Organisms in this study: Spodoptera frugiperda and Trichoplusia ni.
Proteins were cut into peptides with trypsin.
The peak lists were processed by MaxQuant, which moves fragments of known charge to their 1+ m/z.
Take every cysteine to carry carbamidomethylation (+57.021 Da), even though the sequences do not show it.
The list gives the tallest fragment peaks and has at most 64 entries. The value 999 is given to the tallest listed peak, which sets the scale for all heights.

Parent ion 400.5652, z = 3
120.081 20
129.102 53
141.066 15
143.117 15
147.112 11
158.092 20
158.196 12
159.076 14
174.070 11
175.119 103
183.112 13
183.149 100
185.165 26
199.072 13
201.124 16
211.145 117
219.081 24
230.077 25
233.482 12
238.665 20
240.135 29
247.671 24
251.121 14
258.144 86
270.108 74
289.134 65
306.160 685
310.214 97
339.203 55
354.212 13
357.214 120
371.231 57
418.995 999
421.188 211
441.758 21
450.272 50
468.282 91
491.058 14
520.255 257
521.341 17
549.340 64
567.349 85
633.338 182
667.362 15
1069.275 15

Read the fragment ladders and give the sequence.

The precursor m/z of 400.5652 at charge 3+ translates to a neutral mass of 1198.674 Da.

y fragments, read from the C-terminus, starting with one water and one proton (19.018):
y1 175.119: +156.101 = R
y2 306.160: +131.041 = M
y3 421.188: +115.028 = D
y4 520.255: +99.067 = V
y5 633.338: +113.083 = L/I
Difference between MH+ and the last y ion: 566.34 = residues left unassigned

b series, read from the N-terminus, starting from a proton (1.007):
b2 258.144: +257.137 = a gap that could be E + K, or R + T
b4 468.282: +210.138 = a gap that could be L/I + P
b5 567.349: +99.067 = V

What the steps support is [257.137 Da][210.138 Da]VLVDMR; they leave the rest open. Each L may be isoleucine.

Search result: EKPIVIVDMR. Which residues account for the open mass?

257.137 = EK (calculated 257.138)
210.138 = PI (calculated 210.137)
The peptide's calculated mass is 1198.674 Da.

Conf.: very strong, 99%
Fragment matches:
158.092 y1-17
175.119 y1
183.149 int PI-28
211.145 int PI
240.135 b2-18
258.144 b2
289.134 y2-17
306.160 y2
310.214 int PIV
421.188 y3
450.272 b4-18
468.282 b4
520.255 y4
549.340 b5-18
567.349 b5
633.338 y5